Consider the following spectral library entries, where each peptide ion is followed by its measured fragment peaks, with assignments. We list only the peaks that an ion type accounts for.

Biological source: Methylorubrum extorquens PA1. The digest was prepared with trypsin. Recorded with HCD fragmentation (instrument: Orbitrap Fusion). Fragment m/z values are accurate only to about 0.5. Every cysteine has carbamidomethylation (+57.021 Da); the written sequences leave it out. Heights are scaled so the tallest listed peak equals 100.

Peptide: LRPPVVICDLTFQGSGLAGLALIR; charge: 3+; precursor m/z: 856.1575
(120.0,27) [immonium F]
(175.1,14) [y1]
(253.2,28) [b2-NH3]
(270.1,33) [b2 or y2-H2O]
(401.3,16) [y3]
(472.2,21) [y4]
(526.0,17) [b9^2]
(582.7,23) [b10^2]
(585.5,18) [y5]
(633.1,26) [b11^2]
(642.5,100) [y6]
(643.5,14) [y6 13C]
(713.6,48) [y7]
(714.7,23) [y7 13C]
(775.7,11) [b7]
(883.8,24) [y9]
(884.7,13) [y9 13C]
(927.8,10) [b17^2]
(970.7,26) [y10]
(1027.8,35) [y11]
(1050.8,13) [b9]
(1155.8,21) [y12]
P(correct): 99%

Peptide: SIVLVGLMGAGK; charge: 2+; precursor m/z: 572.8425
(129.2,11) [y1-H2O]
(147.1,10) [y1]
(173.1,100) [a2]
(201.0,86) [b2]
(204.1,5) [y2]
(275.2,9) [y3]
(300.2,61) [b3]
(332.1,27) [y4]
(385.2,14) [a4]
(395.3,13) [b4-H2O]
(413.4,23) [b4]
(463.2,28) [y5]
(464.2,8) [y5 13C]
(633.4,100) [y7]
(634.4,27) [y7 13C]
(732.5,97) [y8]
(733.6,16) [y8 13C]
(845.6,40) [y9]
(846.6,12) [y9 13C]
(944.6,26) [y10]
(945.8,16) [y10 13C]
P(correct): 99%

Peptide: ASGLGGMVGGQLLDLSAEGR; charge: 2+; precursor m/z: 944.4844
(198.2,27) [b3-H2O]
(216.1,15) [b3]
(232.1,42) [y2]
(301.1,21) [a4]
(443.2,12) [b6]
(519.2,38) [y5]
(556.3,38) [b7-H2O]
(574.3,20) [b7]
(632.5,44) [y6]
(633.6,11) [y6 13C]
(655.5,12) [b8-H2O]
(673.3,15) [b8]
(747.5,34) [y7]
(860.6,35) [y8]
(861.4,19) [y8 13C]
(865.7,22) [y18^2]
(915.5,11) [b11]
(973.7,28) [y9]
(1198.7,13) [y12-NH3]
(1215.7,100) [y12]
(1216.7,83) [y12 13C]
(1314.7,25) [y13]
P(correct): 99%

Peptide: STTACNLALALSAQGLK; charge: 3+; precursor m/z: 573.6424
(129.2,100) [y1-H2O]
(147.1,10) [y1]
(161.1,6) [a2]
(189.1,12) [b2]
(261.2,10) [b5^2]
(272.2,8) [b3-H2O]
(317.2,7) [y3]
(361.2,6) [b4]
(516.3,12) [y5]
(603.4,56) [y6]
(604.3,7) [y6 13C]
(716.5,25) [y7]
(717.5,13) [y7 13C]
(787.6,43) [y8]
(788.6,9) [y8 13C]
(802.4,11) [b8-NH3]
(819.6,8) [b8]
(900.6,24) [y9]
(971.7,8) [y10]
P(correct): 99%

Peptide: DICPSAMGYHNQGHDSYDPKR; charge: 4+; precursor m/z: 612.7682
(175.1,16) [y1]
(201.1,100) [a2]
(229.1,24) [b2]
(371.1,9) [b3-H2O]
(389.1,15) [b3]
(400.3,63) [y3]
(401.4,12) [y3 13C]
(509.4,9) [y8^2]
(626.3,17) [b6-H2O or y16^3]
(659.0,16) [y11^2]
(678.3,10) [y5]
(688.1,44) [b12^2]
(727.6,11) [y12^2]
(765.5,35) [y6]
(809.1,14) [y13^2]
(837.8,40) [y14^2]
(880.5,14) [y7]
(903.2,15) [y15^2]
(982.2,22) [y17^2]
P(correct): 99%